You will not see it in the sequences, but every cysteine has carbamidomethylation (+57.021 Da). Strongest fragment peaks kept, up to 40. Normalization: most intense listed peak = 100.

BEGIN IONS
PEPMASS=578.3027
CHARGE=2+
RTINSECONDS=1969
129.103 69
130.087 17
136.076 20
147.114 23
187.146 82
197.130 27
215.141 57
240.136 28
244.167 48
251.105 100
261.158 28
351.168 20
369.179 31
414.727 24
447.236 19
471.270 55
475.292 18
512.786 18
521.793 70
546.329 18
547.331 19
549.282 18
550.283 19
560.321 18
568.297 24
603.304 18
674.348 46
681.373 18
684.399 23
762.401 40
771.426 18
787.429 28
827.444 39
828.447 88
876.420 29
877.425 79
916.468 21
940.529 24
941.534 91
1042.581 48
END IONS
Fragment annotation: 147.114 y_1 +K, 244.167 y_2 +P, 603.304 y_5 +ETE, 787.429 y_7 +LA, 916.468 y_8 +E, 240.136 b_2 +[Gln->pyro-Glu]-QK, 369.179 b_3 +E, 129.103 y_1-H2O, 130.087 y_1-NH3, 351.168 b_3-H2O
Interpretation: [Gln->pyro-Glu]-QKELAETEPK
Confidence: 0.99
Modified residues: cyclisation to pyroglutamate on the N-terminus | Chemical formula: C50H82N12O19 | Error: +7.7 ppm | Protein's organism: Homo sapiens | Observed mass: 1154.591 Da | Order not shown by the fragments: Q1-K2, L4-A5, E6-E8

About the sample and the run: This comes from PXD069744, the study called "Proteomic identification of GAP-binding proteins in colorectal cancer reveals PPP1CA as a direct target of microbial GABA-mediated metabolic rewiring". Sample species: Homo sapiens. The peptides come from proteins digested with trypsin. Instrument: Orbitrap Fusion Lumos (fragmentation by HCD).